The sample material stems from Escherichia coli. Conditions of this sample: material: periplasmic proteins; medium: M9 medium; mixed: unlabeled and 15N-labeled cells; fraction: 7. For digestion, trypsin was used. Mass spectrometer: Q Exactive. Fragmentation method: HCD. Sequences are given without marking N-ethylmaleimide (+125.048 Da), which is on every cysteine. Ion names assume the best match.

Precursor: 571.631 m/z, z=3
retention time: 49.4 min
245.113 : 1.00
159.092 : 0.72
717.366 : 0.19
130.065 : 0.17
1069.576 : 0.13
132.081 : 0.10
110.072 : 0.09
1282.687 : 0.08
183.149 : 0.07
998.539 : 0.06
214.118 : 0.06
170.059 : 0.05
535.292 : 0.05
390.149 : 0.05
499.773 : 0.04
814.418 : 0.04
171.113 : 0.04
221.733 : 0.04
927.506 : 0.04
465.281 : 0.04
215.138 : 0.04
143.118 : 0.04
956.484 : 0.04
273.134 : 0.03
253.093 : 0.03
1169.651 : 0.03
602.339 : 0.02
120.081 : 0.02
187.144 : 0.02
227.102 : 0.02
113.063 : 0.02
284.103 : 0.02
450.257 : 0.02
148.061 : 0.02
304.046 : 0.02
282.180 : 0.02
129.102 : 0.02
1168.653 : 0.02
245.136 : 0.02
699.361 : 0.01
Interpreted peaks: y1 +E at 148.061 | y2 +P at 245.113 | b2 +IT at 215.138 | b4 +IH at 465.281 | b5 +H at 602.339 | b6 +D at 717.366 | b7 +P at 814.418 | b8 +I at 927.506 | b9 +A at 998.539 | b9++ at 499.773 | b10 +A at 1069.576 | b10++ at 535.292 | b11 +V at 1168.653 | b12 +N at 1282.687 | y2-H2O at 227.102 | b6-H2O at 699.361 | a2 at 187.144 | int(AV-CO) at 143.118 | int(AV) at 171.113 | int(VN) at 214.118 | int(HD) at 253.093 | int(PIA) at 282.180 | int(HHD) at 390.149 | imm H at 110.072 | imm W at 159.092
Assignment: ITIHHDPIAAVNWPE [firm]
Chemical formula: C79H117N21O22
Monoisotopic mass: 1711.8682 Da
Intensity explained: 81%
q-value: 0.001
Protein match: Cation efflux system protein CusF (cusF, Q8XBY2)
Protein's organism: Escherichia coli
Termini: one end was not made by the enzyme
Stretches of unproven order: I1-T2, I3-H4